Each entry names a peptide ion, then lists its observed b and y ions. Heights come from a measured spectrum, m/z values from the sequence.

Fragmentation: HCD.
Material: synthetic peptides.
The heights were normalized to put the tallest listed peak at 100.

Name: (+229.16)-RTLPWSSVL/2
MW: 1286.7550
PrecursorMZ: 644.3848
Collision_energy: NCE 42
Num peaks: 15
132.102 15 y1
231.170 21 y2
349.232 62 b4^2+
386.271 20 b1
442.271 53 b5^2+
485.787 100 b6^2+
487.319 15 b2
529.303 73 b7^2+
578.837 9 b8^2+
600.403 25 b3
688.366 3 y6
697.456 10 b4
883.535 14 b5
970.567 16 b6
1057.599 22 b7

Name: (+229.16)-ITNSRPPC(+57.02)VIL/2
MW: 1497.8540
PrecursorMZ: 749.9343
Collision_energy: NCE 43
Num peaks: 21
132.102 2 y1
245.186 8 y2
343.254 60 b1
344.254 4 y3
401.243 13 b5^2+
444.302 25 b2
449.769 4 b6^2+
528.287 1 y9^2+
558.345 35 b3
578.311 32 b8^2+
578.811 12 y10^2+
601.338 11 y5
627.845 18 b9^2+
645.377 25 b4
684.387 11 b10^2+
698.391 100 y6
801.478 10 b5
854.492 5 y7
941.524 10 y8
1055.567 11 y9
1156.614 42 y10

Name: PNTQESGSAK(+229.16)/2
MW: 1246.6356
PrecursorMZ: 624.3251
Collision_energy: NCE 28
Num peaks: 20
212.103 53 b2
313.151 30 b3
339.703 2 y5^2+
376.276 26 y1
441.209 17 b4
447.313 24 y2
468.253 3 y7^2+
518.777 4 y8^2+
534.345 20 y3
570.252 19 b5
575.799 3 y9^2+
591.366 53 y4
657.284 4 b6
678.398 100 y5
714.305 1 b7
801.337 2 b8
807.441 75 y6
935.500 29 y7
1036.547 42 y8
1150.590 9 y9

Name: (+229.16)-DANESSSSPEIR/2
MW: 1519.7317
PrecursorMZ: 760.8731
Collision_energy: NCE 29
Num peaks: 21
175.119 42 y1
288.203 100 y2
345.197 36 b1
416.234 14 b2
417.246 2 y3
514.298 12 y4
530.277 9 b3
601.330 4 y5
659.320 21 b4
688.362 4 y6
746.352 21 b5
775.394 6 y7
833.384 8 b6
862.427 20 y8
920.416 8 b7
991.469 5 y9
1007.448 27 b8
1105.512 9 y10
1176.549 19 y11
1233.543 42 b10
1346.627 10 b11

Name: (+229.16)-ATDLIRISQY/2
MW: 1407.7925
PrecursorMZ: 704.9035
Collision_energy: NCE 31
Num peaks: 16
182.081 6 y1
301.207 21 b1
310.140 5 y2
397.172 6 y3
402.255 6 b2
450.279 27 b6^2+
506.821 6 b7^2+
517.282 91 b3
550.337 13 b8^2+
630.366 42 b4
666.357 7 y5
743.450 28 b5
779.441 8 y6
892.525 100 y7
1007.552 17 y8
1108.600 33 y9

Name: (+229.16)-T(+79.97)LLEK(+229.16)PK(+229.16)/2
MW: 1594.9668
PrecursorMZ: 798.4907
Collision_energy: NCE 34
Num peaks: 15
376.276 16 y1
411.184 31 b1
473.328 100 y2
480.318 5 y4^2+
524.268 6 b2
536.860 12 y5^2+
562.330 5 b5^2+
593.402 38 y6^2+
637.352 10 b3
766.395 13 b4
830.586 34 y3
959.629 22 y4
1072.713 22 y5
1123.653 7 b5
1185.797 27 y6

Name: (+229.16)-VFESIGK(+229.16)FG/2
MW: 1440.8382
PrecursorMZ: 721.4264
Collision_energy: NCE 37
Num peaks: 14
329.239 87 b1
476.307 29 b2
580.366 20 y3
605.350 56 b3
610.376 39 b7^2+
637.387 79 y4
683.910 29 b8^2+
692.382 59 b4
750.471 28 y5
805.466 35 b5
837.503 55 y6
862.487 24 b6
966.546 40 y7
1113.614 100 y8

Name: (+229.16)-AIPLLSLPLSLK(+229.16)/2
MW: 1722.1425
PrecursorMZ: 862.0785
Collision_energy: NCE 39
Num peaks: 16
301.207 100 b1
376.276 23 y1
414.291 78 b2
489.360 9 y2
511.344 3 b3
576.392 15 y3
624.428 11 b4
689.476 2 y4
737.512 7 b5
786.529 45 y5
824.544 8 b6
899.613 5 y6
937.628 3 b7
986.645 7 y7
1099.729 3 y8
1309.866 9 y10